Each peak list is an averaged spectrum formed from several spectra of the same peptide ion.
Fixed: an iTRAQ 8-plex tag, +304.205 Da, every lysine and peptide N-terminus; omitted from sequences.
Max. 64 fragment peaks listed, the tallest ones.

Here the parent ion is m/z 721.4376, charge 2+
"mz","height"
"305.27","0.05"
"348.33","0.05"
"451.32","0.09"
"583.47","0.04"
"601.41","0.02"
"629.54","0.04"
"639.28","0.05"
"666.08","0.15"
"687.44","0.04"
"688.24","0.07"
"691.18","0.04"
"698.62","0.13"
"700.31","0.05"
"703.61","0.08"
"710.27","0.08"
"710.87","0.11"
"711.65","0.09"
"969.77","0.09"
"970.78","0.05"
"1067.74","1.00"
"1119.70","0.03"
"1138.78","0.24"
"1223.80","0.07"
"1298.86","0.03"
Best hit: APGVQ[Deamidated]TPVIVR (probable, 90%)
Monoisotopic mass: 1440.8607 Da
Assigned peaks: 969.77 -> y9 | 970.78 -> y9 isotope | 348.33 -> a1 | 629.54 -> b4 | 583.47 -> y5 | 601.41 -> a4

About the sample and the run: Species sampled: Arabidopsis thaliana. Acquired with CID fragmentation. Fragment m/z values are accurate only to about 0.5.